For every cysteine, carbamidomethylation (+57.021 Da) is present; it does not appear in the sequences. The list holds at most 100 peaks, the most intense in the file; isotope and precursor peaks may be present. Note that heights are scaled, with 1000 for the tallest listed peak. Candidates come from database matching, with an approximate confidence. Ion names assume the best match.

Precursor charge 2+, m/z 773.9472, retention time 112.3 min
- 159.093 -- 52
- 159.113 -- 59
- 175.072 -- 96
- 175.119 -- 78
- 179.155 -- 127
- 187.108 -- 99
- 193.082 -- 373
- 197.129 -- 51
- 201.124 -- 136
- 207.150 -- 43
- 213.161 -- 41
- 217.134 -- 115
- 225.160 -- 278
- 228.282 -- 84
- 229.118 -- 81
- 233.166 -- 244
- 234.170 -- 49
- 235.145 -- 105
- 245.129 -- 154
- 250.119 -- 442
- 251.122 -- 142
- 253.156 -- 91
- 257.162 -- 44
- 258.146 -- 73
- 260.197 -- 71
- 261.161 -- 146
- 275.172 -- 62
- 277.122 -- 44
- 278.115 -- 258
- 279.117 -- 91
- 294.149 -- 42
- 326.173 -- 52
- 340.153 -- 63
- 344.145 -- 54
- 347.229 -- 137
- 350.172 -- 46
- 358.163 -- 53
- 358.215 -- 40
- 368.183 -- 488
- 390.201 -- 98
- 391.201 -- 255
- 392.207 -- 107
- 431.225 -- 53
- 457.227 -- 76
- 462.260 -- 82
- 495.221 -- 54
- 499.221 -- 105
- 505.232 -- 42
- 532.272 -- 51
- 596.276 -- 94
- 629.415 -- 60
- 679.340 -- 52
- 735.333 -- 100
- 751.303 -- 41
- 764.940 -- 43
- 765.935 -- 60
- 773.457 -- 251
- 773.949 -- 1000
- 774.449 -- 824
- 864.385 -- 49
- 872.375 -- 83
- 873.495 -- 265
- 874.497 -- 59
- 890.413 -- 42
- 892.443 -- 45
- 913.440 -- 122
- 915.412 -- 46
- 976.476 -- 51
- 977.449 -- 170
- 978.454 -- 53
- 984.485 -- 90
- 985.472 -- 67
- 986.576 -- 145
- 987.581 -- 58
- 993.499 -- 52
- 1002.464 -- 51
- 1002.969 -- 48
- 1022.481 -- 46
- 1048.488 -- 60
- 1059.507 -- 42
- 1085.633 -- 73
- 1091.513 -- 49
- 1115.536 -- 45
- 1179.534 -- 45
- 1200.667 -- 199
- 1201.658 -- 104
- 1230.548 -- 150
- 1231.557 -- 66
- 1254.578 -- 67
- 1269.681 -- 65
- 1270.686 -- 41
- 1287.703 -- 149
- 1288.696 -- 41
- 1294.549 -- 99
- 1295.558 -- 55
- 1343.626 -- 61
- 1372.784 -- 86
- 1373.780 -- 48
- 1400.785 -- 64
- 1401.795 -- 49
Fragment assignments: parent^2+ 773.949, parent^2+ isotope 774.449, b7 873.495, b10 1200.667, b11 1287.703, b8 986.576, y3 347.229, y12-H2O 1372.784, y4 462.260, b9 1085.633, y2 260.197, b11-H2O 1269.681, b12 1400.785, b5 629.415, b7 isotope 874.497, b8 isotope 987.581, b12 isotope 1401.795, y12-H2O isotope 1373.780, parent-H2O^2+ 764.940, b11 isotope 1288.696, b11-H2O isotope 1270.686
Assignment: RLFLVEDLVDSLK
P(correct): 0.99
Alternative assignments: -
Matched intensity: 31% | Cleavages seen: 7 of 12 | Residues whose order the peaks leave open: R1-V5, E6-D7

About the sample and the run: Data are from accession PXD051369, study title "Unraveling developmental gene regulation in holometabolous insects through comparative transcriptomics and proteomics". Origin (species): Bombyx mori. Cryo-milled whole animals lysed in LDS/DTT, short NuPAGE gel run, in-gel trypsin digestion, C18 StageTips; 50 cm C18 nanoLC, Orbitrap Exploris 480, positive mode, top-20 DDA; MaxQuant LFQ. Experimental condition: material: whole animal; time: pupa, day 3 post-pupation; stage: pupa. The protein sample was treated with trypsin for digestion. The peptide ions were fragmented by HCD; the mass spectrometer was Orbitrap Exploris 480.